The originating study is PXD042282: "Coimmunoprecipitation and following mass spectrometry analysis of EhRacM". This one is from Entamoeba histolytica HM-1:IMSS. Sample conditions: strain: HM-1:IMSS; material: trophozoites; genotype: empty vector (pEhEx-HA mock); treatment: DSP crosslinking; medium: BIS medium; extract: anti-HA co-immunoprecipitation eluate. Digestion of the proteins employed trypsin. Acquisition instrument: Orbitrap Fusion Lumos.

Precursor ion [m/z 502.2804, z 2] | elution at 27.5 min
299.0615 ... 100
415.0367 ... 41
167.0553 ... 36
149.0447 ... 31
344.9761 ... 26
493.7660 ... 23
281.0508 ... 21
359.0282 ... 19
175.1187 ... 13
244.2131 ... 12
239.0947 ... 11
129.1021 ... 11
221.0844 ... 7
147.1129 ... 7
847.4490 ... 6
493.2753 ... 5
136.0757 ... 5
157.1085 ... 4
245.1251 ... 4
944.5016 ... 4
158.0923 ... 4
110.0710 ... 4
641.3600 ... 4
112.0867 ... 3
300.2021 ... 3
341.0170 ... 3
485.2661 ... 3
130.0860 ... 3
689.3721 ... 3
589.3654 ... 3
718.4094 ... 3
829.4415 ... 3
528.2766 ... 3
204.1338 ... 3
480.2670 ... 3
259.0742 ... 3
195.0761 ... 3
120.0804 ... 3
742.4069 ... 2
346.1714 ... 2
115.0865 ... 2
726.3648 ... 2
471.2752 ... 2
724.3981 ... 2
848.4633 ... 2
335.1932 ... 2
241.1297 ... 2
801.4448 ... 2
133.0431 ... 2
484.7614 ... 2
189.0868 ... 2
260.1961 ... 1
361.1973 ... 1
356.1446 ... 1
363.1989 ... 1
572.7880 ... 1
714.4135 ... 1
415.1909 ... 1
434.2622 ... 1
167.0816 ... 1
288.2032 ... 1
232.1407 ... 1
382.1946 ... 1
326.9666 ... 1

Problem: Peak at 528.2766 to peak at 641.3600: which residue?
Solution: The match is leucine or isoleucine (L/I): gap 113.0834, residue mass 113.0841.

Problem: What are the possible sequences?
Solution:
1. REEILTSR: confident, 99%

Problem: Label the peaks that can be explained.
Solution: 112.09 R-17 immonium | 157.11 y1-18 | 158.09 y1-17 | 175.12 y1 | 245.13 y2-17 | 346.17 y3-17 | 363.20 y3 | 415.19 b3 | 493.28 precursor-18^2 | 493.77 precursor-17^2 | 528.28 b4 | 589.37 y5 | 641.36 b5 | 714.41 a6 | 718.41 y6 | 724.40 b6-18 | 742.41 b6 | 801.44 a7 | 829.44 b7 | 847.45 y7

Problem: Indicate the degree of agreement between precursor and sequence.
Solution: That is an error of +0.4 ppm, since the calculated m/z is 502.2802.

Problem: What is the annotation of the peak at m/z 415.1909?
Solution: What appears at m/z 415.1909 is b3, namely the first 3 residues (REE), charge 1+.

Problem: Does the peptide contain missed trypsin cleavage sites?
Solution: Missed cleavages: 1; C-terminal to R1.